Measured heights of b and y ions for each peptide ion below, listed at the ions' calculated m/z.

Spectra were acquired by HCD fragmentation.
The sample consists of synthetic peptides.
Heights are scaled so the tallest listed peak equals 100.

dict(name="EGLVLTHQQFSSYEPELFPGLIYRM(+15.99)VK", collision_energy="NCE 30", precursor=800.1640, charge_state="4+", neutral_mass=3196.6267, peakList=[(789.9393, 100, "y13(2+)"), (526.9619, 35, "y13(3+)"), (1092.6234, 21, "y9"), (546.8154, 21, "y9(2+)"), (854.4606, 14, "y14(2+)"), (300.1554, 13, "b3"), (1023.5353, 12, "y26(3+)"), (187.0713, 12, "b2"), (620.3495, 12, "y10(2+)"), (676.8916, 11, "y11(2+)"), (1023.0242, 10, "y17(2+)"), (979.5082, 9, "y16(2+)"), (935.9922, 8, "y15(2+)"), (933.8107, 8, "y23(3+)"), (1006.5316, 6, "b9"), (741.4129, 6, "y12(2+)"), (966.8335, 6, "y24(3+)"), (896.1160, 5, "y22(3+)"), (399.2238, 5, "b4"), (1239.6918, 5, "y10"), (1153.6000, 4, "b10"), (712.3810, 4, "y5"), (147.1128, 4, "y1"), (862.4334, 4, "y21(3+)"), (810.3887, 3, "b14(2+)"), (503.7694, 3, "b9(2+)"), (1619.7700, 3, "b14"), (1096.5585, 2, "y18(2+)"), (1160.5878, 2, "y19(2+)"), (878.4730, 2, "b8"), (512.3079, 2, "b5")])

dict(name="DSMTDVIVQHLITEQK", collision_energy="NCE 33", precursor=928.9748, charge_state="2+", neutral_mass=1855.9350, peakList=[(1095.6157, 100, "y9"), (1208.6997, 79, "y10"), (505.2617, 77, "y4"), (649.2498, 60, "b6"), (868.4887, 60, "y7"), (550.1813, 54, "b5"), (996.5472, 47, "y8"), (618.3457, 36, "y5"), (731.4298, 33, "y6"), (275.1714, 31, "y2"), (435.1544, 30, "b4"), (1422.7952, 28, "y12"), (1239.6038, 24, "b11"), (334.1067, 23, "b3"), (1307.7682, 22, "y11"), (147.1128, 21, "y1"), (1352.6879, 21, "b12"), (654.3877, 19, "y11(2+)"), (1523.8428, 18, "y13"), (1126.5198, 17, "b10"), (203.0663, 16, "b2"), (762.3339, 16, "b7"), (404.2140, 15, "y3"), (827.9453, 13, "y14(2+)"), (604.8535, 12, "y10(2+)"), (861.4022, 12, "b8"), (762.4250, 11, "y13(2+)"), (711.9012, 8, "y12(2+)"), (871.4613, 8, "y15(2+)"), (548.3115, 8, "y9(2+)"), (1453.7356, 5, "b13"), (1582.7781, 5, "b14"), (1710.8367, 4, "b15")])

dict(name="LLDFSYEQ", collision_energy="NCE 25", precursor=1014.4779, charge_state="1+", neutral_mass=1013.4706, peakList=[(868.4087, 100, "b7"), (342.2024, 86, "b3"), (739.3661, 70, "b6"), (576.3028, 65, "b5"), (439.1823, 48, "y3"), (526.2144, 40, "y4"), (276.1190, 37, "y2"), (673.2828, 32, "y5"), (489.2708, 31, "b4"), (147.0764, 29, "y1"), (788.3098, 21, "y6"), (227.1754, 17, "b2"), (901.3938, 4, "y7")])

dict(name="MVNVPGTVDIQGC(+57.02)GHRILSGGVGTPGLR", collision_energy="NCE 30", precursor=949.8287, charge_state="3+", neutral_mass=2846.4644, peakList=[(1202.6293, 100, "y24(2+)"), (1203.6045, 50, "b24(2+)"), (345.1591, 48, "b3"), (968.0207, 16, "y19(2+)"), (231.1162, 12, "b2"), (1025.5342, 10, "y20(2+)"), (1154.5874, 8, "b11"), (175.1190, 8, "y1"), (1309.1851, 7, "y26(2+)"), (1154.1029, 7, "y23(2+)"), (847.4494, 6, "y17(2+)"), (1125.5922, 5, "y22(2+)"), (911.4787, 5, "y18(2+)"), (444.2275, 4, "b4"), (1075.0684, 2, "y21(2+)"), (1026.5288, 2, "b10"), (1252.1636, 2, "y25(2+)"), (1046.5249, 2, "b20(2+)"), (442.2773, 2, "y4")])

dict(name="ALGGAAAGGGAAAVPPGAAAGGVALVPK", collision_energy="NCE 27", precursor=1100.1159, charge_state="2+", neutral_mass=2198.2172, peakList=[(1204.7048, 100, "y14"), (995.5269, 25, "b14"), (896.4584, 14, "b13"), (825.4213, 11, "b12"), (754.3842, 9, "b11"), (1303.7732, 7, "y15"), (1374.8103, 7, "y16"), (244.1656, 7, "y2"), (1445.8475, 7, "y17"), (1687.9490, 5, "y21"), (512.2827, 4, "b7"), (683.3471, 4, "b10"), (441.2456, 3, "b6"), (1107.6521, 2, "y13"), (1630.9275, 2, "y20"), (1573.9060, 2, "y19"), (569.3042, 2, "b8"), (1758.9861, 2, "y22"), (1010.5993, 2, "y12"), (602.8561, 2, "y14(2+)"), (1516.8846, 1, "y18"), (370.2085, 1, "b5"), (242.1499, 1, "b3"), (343.2340, 1, "y3"), (147.1128, 1, "y1")])

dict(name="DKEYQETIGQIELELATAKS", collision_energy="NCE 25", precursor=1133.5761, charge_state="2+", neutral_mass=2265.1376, peakList=[(1259.6842, 100, "y12"), (1007.4680, 84, "b8"), (406.2296, 55, "y4"), (477.2667, 42, "y5"), (1076.0626, 41, "y19(2+)"), (793.3363, 39, "b6"), (590.3508, 33, "y6"), (961.5201, 33, "y9"), (234.1448, 33, "y2"), (664.2937, 29, "b5"), (1074.6041, 28, "y10"), (838.9043, 26, "b14(2+)"), (719.3934, 26, "y7"), (305.1819, 25, "y3"), (894.3840, 23, "b7"), (536.2351, 23, "b4"), (373.1718, 23, "b3"), (1081.0548, 22, "b19(2+)"), (1192.5481, 22, "b10"), (895.4464, 18, "b15(2+)"), (832.4775, 17, "y8"), (1305.6321, 17, "b11"), (1473.8159, 15, "y14"), (244.1292, 14, "b2"), (930.9649, 14, "b16(2+)"), (1372.7682, 14, "y13"), (1064.4895, 14, "b9"), (1202.6627, 12, "y11"), (981.4888, 11, "b17(2+)"), (1017.0073, 7, "b18(2+)"), (947.4938, 5, "y17(2+)")])

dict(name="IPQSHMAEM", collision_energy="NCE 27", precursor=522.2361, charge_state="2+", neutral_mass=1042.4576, peakList=[(465.6940, 100, "y8(2+)"), (930.3808, 35, "y8"), (447.7105, 21, "b8(2+)"), (150.0583, 16, "y1"), (765.3712, 14, "b7"), (894.4138, 13, "b8"), (833.3281, 10, "y7"), (694.3341, 6, "b6"), (383.1892, 6, "b7(2+)"), (279.1009, 5, "y2"), (705.2695, 5, "y6"), (211.1441, 5, "b2"), (563.2936, 4, "b5"), (347.6707, 3, "b6(2+)"), (350.1380, 3, "y3"), (618.2374, 2, "y5"), (481.1785, 2, "y4"), (339.2027, 1, "b3")])

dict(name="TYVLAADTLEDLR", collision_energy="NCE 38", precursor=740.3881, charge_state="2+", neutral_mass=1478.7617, peakList=[(265.1183, 100, "b2"), (288.2030, 80, "y2"), (1003.5055, 44, "y9"), (746.4043, 32, "y6"), (1116.5895, 30, "y10"), (932.4683, 28, "y8"), (364.1867, 25, "b3"), (175.1190, 19, "y1"), (861.4312, 16, "y7"), (1215.6580, 14, "y11"), (403.2299, 10, "y3"), (645.3566, 5, "y5"), (532.2725, 3, "y4"), (477.2708, 2, "b4"), (431.2193, 1, "y7(2+)")])

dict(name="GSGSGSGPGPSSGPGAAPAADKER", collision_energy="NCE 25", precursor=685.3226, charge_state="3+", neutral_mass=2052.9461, peakList=[(782.8893, 100, "y17(2+)"), (811.4001, 79, "y18(2+)"), (786.4105, 78, "y7"), (393.7089, 58, "y7(2+)"), (883.4268, 38, "y20(2+)"), (705.8522, 30, "y15(2+)"), (854.9161, 19, "y19(2+)"), (857.4476, 15, "y8"), (734.3630, 14, "y16(2+)"), (429.2274, 13, "y8(2+)"), (541.7831, 12, "y11(2+)"), (289.1143, 12, "b4"), (490.1892, 11, "b7"), (433.1678, 9, "b6"), (613.8098, 8, "y13(2+)"), (915.3802, 6, "b12"), (175.1190, 6, "y1")])